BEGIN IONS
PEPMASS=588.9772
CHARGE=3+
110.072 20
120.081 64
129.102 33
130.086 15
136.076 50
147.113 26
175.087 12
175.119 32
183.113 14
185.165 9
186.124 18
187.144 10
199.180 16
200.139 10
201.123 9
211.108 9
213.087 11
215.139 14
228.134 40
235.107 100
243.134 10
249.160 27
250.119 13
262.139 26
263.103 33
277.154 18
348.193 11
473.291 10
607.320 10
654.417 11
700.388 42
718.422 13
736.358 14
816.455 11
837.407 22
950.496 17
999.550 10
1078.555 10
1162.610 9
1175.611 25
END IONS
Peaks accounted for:
147.113: y1 +K
262.139: y2 +D
700.388: y6
999.550: y9 +NGK
263.103: b2 +DF
129.102: y1-18
130.086: y1-17
235.107: a2
348.193: a3
186.124: internal GK
200.139: internal LN-28
228.134: internal LN
120.081: Imm-F
136.076: Imm-Y
Leading candidate: DFILNYNGKPLLDDK (confidence 0.90)
Chemical formula: C81H125N19O25
Precursor mass error: +0.2 ppm
Bond coverage: 5 of 14
Stretches of unproven order: D1-F2, I3-Y6, N7-K9, P10-D13

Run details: The study's record names Spodoptera frugiperda and Trichoplusia ni. Conditions of this sample: strain: Sf21; material: cells; extract: tryptic peptides, high pH reversed-phase prefractionated; method: MaxQuant Andromeda peak list, HCD FTMS. Protease: trypsin. Where isotope peaks gave a fragment's charge, it was converted to its singly charged m/z.